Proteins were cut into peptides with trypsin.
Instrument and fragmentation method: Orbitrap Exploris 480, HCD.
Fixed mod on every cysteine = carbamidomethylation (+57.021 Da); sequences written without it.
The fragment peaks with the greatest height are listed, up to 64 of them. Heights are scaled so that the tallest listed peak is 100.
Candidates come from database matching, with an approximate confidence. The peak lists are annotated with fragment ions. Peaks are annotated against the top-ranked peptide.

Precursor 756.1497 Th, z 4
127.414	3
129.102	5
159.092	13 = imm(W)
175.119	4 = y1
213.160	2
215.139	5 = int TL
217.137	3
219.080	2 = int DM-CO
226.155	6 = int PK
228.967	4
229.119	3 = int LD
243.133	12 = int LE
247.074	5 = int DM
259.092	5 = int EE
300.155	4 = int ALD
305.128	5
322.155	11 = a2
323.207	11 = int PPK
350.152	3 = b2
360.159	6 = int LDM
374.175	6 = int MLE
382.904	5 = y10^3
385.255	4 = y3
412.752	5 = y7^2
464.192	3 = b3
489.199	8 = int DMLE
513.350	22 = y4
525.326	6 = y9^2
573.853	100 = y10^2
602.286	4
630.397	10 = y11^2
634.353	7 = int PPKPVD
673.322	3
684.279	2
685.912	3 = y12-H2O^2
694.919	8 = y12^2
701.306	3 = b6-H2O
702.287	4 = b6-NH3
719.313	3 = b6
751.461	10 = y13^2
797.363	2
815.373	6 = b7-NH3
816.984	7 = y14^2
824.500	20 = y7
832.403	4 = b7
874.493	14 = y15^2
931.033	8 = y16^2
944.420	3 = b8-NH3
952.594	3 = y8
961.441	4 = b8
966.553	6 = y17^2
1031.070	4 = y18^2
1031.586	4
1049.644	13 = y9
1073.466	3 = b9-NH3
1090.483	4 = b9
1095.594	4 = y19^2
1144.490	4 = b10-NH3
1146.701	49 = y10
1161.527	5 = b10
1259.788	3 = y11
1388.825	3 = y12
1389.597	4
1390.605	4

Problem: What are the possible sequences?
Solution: {"WYNGPTLEEALDMLEIPPKPVDKPLR": "very high, 99%"}